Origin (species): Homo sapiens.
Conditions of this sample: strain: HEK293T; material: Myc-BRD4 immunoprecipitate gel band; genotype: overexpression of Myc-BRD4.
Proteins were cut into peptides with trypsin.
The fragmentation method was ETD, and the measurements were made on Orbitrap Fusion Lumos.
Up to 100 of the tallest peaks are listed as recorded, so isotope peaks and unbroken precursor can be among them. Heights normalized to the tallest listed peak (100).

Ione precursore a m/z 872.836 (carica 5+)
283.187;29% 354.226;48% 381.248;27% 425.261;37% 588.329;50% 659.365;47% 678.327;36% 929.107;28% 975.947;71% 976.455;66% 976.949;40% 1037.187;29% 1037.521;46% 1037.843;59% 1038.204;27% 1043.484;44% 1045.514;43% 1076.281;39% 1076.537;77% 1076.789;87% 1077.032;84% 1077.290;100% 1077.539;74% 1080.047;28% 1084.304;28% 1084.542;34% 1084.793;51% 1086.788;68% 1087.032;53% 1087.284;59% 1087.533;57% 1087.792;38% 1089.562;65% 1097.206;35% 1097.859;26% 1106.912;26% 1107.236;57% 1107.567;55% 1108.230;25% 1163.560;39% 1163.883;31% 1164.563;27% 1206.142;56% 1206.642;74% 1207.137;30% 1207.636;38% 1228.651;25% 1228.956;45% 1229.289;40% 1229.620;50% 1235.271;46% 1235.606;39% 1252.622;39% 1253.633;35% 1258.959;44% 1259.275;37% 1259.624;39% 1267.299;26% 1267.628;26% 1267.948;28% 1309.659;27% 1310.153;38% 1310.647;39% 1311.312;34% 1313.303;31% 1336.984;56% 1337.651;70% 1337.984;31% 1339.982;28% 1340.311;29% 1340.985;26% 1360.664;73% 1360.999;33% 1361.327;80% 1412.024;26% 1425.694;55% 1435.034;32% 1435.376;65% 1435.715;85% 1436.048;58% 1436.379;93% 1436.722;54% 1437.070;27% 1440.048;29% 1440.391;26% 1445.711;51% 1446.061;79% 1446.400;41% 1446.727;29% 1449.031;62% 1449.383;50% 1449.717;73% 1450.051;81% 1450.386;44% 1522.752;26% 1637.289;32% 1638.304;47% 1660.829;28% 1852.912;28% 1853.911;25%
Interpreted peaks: z(6)+ 678.33 | z(9)+ +HPM 1043.48 | z(16)++ 975.95 | z(24)+++ 929.11 | z(27)+++ +KPV 1037.19 | c(2)+ +KH 283.19 | c(3)+ +A 354.23 | c(4)+ +A 425.26 | c(5)+ +Y 588.33 | c(6)+ +A 659.37 | c(10)+ 1252.62 | c(21)++ 1206.14 | c(28)+++ 1106.91 | z(16)++ 13C 976.46 | z(16)++ 13C2 976.95 | z(27)+++ 13C 1037.52 | c(21)++ 13C 1206.64 | c(21)++ 13C2 1207.14 | c(21)++ 13C3 1207.64 | c(10)+ 13C 1253.63
Ranking:
* KHAAYAWPFYKPVDVEALGLHDYC(+57.02)DIIKHPMDMSTIK - 90%
Mods: carbamidomethylation on C24 | Elemental formula: C201H299N49O54S3 | Explained intensity: 19% | Backbone bonds with an ion: 10 of 36 | From protein: Bromodomain-containing protein 4 (BRD4, O60885) | Location: 368-404 | Organism: Homo sapiens | Order not fixed by the main ion series: K1-H2, W7-Y10, K11-V13, D14-H21, D22-K28, H29-M31, D32-K37